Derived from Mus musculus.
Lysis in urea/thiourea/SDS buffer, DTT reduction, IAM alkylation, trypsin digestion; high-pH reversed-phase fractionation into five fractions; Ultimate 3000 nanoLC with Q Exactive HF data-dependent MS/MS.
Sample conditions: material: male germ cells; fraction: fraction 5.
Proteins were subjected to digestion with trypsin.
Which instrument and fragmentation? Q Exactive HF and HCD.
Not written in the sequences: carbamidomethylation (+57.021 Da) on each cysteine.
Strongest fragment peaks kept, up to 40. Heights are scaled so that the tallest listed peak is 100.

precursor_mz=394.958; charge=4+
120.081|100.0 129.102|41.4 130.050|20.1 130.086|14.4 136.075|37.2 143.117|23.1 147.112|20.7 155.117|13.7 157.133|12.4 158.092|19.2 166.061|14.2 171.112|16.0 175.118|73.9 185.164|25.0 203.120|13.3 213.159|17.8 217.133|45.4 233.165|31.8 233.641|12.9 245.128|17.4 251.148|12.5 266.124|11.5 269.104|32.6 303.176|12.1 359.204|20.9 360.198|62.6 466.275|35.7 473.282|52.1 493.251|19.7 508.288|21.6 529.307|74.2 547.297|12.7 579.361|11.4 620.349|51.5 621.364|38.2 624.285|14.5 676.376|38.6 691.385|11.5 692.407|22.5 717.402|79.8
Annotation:
y1 +R 175.118
y2 +Q 303.176
y3 +G 360.198
y4 +L 473.282
y5 +F 620.349
y6 +P 717.402
y6++ 359.204
y12+++ 493.251
y1-NH3 158.092
a2 203.120
LG-CO internal 143.117
LG internal 171.112
PF-CO internal 217.133
PF internal 245.128
IH internal 251.148
HQ internal 266.124
MH internal 269.104
immonium F 120.081
Best hit: VMHQNIHPFLGQR [near certain, 99%]
Mods: none; Elemental formula: C70H109N23O17S; Matched intensity: 55%; Bonds covered: 7 of 12; Protein: Maestro heat-like repeat-containing protein family member 1 (Mroh1, E0CZ22); Neutral mass: 1575.803 Da